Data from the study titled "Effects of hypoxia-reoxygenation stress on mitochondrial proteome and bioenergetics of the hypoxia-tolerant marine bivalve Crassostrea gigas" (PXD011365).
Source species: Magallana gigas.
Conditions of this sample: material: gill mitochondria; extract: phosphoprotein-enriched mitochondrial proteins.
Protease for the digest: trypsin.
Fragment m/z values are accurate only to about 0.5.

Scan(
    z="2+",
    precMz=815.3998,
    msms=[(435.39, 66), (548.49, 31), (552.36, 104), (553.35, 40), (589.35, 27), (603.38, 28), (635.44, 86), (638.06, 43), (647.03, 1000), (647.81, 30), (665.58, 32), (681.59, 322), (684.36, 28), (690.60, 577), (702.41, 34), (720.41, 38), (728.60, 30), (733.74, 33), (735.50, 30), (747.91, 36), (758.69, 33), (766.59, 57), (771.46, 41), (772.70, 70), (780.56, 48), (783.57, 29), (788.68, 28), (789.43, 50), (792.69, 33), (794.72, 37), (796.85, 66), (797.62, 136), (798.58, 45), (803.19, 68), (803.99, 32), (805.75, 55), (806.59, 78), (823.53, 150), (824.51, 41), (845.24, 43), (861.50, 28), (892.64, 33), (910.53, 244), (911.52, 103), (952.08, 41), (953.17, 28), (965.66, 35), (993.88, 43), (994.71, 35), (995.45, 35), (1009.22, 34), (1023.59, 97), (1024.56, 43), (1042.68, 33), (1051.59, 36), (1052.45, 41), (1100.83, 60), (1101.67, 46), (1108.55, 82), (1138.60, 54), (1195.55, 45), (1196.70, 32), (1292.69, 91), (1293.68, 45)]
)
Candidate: YSSPGDLSGMSIFLR (0.99)
Mass error: -1.1 ppm
Intensity explained: 63%
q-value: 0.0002
Order taken from the database: Y1-S2, P4-G5, F13-R15
Assignments: y3 at 435.39 | y4 at 548.49 | y5 at 635.44 | y6 at 766.59 | y7 at 823.53 | y8 at 910.53 | y9 at 1023.59 | y10 at 1138.60 | y12 at 1292.69 | y12(2+) at 647.03 | y13(2+) at 690.60 | b7 at 720.41 | b10 at 995.45 | b12 at 1195.55 | y13-H2O(2+) at 681.59 | b7-H2O at 702.41 | b8-H2O at 789.43 | y7 13C at 824.51 | y8 13C at 911.52 | y9 13C at 1024.56 | b12 13C at 1196.70 | y12 13C at 1293.68